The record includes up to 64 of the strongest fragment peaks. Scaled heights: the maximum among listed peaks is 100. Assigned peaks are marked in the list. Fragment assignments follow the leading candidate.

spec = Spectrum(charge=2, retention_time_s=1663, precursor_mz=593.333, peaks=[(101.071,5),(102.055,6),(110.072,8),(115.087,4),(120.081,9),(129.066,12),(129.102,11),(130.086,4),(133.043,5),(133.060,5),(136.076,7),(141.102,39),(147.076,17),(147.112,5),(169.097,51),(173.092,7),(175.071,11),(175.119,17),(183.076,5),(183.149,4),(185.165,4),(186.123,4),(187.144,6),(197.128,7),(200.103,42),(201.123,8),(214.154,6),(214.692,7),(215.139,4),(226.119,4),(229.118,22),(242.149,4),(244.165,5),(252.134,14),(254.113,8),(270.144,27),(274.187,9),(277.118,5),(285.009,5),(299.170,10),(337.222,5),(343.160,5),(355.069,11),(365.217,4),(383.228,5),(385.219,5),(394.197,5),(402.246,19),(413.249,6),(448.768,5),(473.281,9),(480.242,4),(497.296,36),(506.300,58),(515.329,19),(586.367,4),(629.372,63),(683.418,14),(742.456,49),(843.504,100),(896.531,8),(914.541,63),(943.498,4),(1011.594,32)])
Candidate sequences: unknown

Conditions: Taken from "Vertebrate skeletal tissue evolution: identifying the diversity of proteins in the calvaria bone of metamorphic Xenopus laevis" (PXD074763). Sample source (organism): Xenopus laevis. Conditions of this sample: material: calvaria bone (frontoparietal); time: stage NF60 (metamorphic tadpole). Protein digestion was performed with trypsin. Tandem mass spectra were obtained on Q Exactive HF-X by means of HCD fragmentation.